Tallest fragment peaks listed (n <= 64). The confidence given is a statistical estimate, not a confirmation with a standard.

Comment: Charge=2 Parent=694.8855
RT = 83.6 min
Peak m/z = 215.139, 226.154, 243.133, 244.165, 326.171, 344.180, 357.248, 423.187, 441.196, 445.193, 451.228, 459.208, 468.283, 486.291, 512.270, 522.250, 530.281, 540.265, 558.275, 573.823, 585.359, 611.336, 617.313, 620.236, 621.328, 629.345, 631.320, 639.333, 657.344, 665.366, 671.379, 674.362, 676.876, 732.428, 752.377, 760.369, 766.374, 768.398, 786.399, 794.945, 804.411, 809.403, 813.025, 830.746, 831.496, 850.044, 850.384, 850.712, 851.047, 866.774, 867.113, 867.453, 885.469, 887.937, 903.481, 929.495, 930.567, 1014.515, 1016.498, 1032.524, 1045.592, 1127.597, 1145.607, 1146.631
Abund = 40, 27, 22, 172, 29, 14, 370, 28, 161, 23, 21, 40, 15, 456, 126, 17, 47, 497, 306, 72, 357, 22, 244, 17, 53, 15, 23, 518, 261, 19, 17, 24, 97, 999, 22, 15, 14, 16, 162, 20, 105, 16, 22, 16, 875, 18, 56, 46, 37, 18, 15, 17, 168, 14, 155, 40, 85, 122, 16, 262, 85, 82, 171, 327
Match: EITDVVFVELPK (0.99)
Mods: none; Chemical formula: C65H105N13O20; Backbone bonds with an ion: 9 of 11; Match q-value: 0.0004; Precursor neutral mass: 1387.756 Da; Order not fixed by the main ion series: E1-I2, P11-K12
Fragment annotation: 215.14 [a(2)] | 226.15 [y(2)-H2O] | 243.13 [b(2)] | 244.17 [y(2)] | 326.17 [b(3)-H2O] | 344.18 [b(3)] | 357.25 [y(3)] | 441.20 [b(4)-H2O] | 459.21 [b(4)] | 468.28 [y(4)-H2O] | 486.29 [y(4)] | 530.28 [a(5)] | 540.27 [b(5)-H2O] | 558.28 [b(5)] | 573.82 [y(10)^2] | 585.36 [y(5)] | 629.35 [a(6)] | 639.33 [b(6)-H2O] | 657.34 [b(6)] | 732.43 [y(6)] | 786.40 [b(7)-H2O] | 804.41 [b(7)] | 831.50 [y(7)] | 885.47 [b(8)-H2O] | 903.48 [b(8)] | 930.57 [y(8)] | 1014.52 [b(9)-H2O] | 1032.52 [b(9)] | 1045.59 [y(9)] | 1127.60 [b(10)-H2O] | 1145.61 [b(10)] | 1146.63 [y(10)]

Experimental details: For digestion, trypsin was used. Fragment spectra were generated by CID and measured on LTQ Orbitrap Velos.